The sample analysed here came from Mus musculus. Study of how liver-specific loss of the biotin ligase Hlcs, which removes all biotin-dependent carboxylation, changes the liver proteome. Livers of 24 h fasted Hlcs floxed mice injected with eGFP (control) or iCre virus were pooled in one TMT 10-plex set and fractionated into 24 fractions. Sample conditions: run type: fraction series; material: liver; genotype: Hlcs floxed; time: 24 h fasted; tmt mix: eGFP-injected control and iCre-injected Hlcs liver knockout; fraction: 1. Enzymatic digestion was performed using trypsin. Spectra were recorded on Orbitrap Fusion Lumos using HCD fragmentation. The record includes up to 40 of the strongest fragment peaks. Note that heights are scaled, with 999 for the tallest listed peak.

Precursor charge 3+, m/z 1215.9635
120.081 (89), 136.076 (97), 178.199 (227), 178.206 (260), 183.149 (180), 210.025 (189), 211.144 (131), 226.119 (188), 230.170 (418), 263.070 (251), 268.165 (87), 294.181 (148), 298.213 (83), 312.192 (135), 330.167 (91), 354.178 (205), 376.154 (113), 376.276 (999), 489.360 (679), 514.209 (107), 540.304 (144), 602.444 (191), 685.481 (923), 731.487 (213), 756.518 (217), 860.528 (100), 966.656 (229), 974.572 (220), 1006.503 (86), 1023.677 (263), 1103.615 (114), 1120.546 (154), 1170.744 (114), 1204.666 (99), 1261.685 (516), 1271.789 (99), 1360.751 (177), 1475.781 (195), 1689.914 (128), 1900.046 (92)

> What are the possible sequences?
LALYTAC[Carbamidomethyl]GGVNPQQC[Carbamidomethyl]LPITLDVGTENEELLK[TMT6plex] (firm)

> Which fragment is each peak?
ion	m/z
y1	376.28
y2	489.36
y3	602.44
y4	731.49
y5	860.53
y6	974.57
y7	1103.62
y8	1204.67
y9	1261.69
y10	1360.75
y11	1475.78
y13	1689.91
y15	1900.05
b3	298.21
b10	1006.50
b11	1120.55
int(LP-CO)	183.15
int(LP)	211.14
int(PQ)	226.12
int(PIT-H2O)	294.18
int(PIT)	312.19
int(TLD)	330.17
int(PQQ)	354.18
int(PQQC[Carbamidomethyl])	514.21
int(PITLD)	540.30
imm Y	136.08
cleaved tag	230.17

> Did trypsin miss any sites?
Zero.

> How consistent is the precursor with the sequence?
With a calculated m/z of 1215.9617, the error comes to +1.5 ppm.

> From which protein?
NADP-dependent malic enzyme (Me1, P06801), residues 174 to 204.

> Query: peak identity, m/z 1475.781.
It is y11 at m/z 1475.781: the last 11 residues (DVGTENEELLK), charge 1+.